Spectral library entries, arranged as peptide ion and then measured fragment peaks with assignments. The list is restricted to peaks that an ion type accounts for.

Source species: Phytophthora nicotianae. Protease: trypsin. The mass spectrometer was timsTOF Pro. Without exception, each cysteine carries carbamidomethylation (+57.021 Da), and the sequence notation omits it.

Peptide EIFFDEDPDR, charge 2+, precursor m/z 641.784
372.193 [10] = b3-H2O
387.198 [20] = y3
390.204 [3] = b3
410.175 [2] = int FFD
502.225 [8] = y4
511.714 [2] = y8-H2O++
519.262 [2] = b4-H2O
613.263 [2] = y5-H2O
631.270 [28] = y5
634.285 [3] = b5-H2O
728.289 [4] = y6-H2O
746.297 [100] = y6
875.347 [3] = y7-H2O
893.364 [75] = y7
896.369 [3] = b7
1040.433 [95] = y8
Match confidence: high

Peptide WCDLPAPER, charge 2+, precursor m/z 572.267
347.122 [7] = b2
384.188 [3] = y3-NH3
395.195 [4] = int PAPE
401.212 [5] = y3
462.148 [20] = b3
479.235 [3] = y8++
547.240 [13] = a4
569.308 [100] = y5
575.234 [14] = b4
682.403 [10] = y6
743.334 [7] = b6
780.403 [4] = y7-NH3
797.416 [72] = y7
957.450 [24] = y8
Match confidence: high

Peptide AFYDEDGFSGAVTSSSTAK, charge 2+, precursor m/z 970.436
493.255 [1] = y5
497.201 [3] = b4
580.305 [3] = y6
598.256 [1] = a5
626.250 [3] = b5
681.345 [11] = y7
741.279 [5] = b6
780.413 [7] = y8
798.298 [4] = b7
851.449 [3] = y9
908.469 [7] = y10
917.378 [3] = a8
945.369 [5] = b8
961.437 [4] = p-H2O++
995.503 [12] = y11
1014.395 [2] = b9-H2O
1032.397 [2] = b9
1142.579 [2] = y12
1199.605 [5] = y13
1259.521 [2] = b12
1314.634 [3] = y14
1558.708 [1] = y16
1703.740 [2] = y17-H2O
1721.756 [8] = y17
1939.864 [100] = p
Match confidence: high

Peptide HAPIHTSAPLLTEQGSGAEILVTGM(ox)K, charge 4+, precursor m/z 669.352
351.175 [13] = y3
372.694 [7] = b7++
388.219 [7] = y4-CH4SO
452.221 [31] = y4
456.743 [8] = b9++
551.289 [31] = y5
600.376 [36] = y6-CH4SO
607.320 [6] = int PIHTSA
657.339 [5] = b6
664.371 [71] = y6
713.456 [5] = y7-CH4SO
726.382 [13] = b7-H2O
744.393 [16] = b7
760.368 [6] = y15-NH3++
777.456 [50] = y7
797.409 [17] = b8-H2O
812.417 [9] = b16-NH3++
815.425 [59] = b8
842.502 [10] = y8-CH4SO
906.501 [25] = y8
970.558 [8] = y10-CH4SO
977.541 [17] = y9
997.561 [19] = a10
1025.557 [100] = b10
1034.567 [21] = y10
1121.596 [10] = y11
1138.646 [69] = b11
1178.628 [12] = y12
1221.678 [70] = b12-H2O
1239.674 [50] = b12
1340.740 [10] = a13
1350.720 [15] = b13-H2O
1368.756 [40] = b13
1680.873 [22] = b17-NH3
Match confidence: high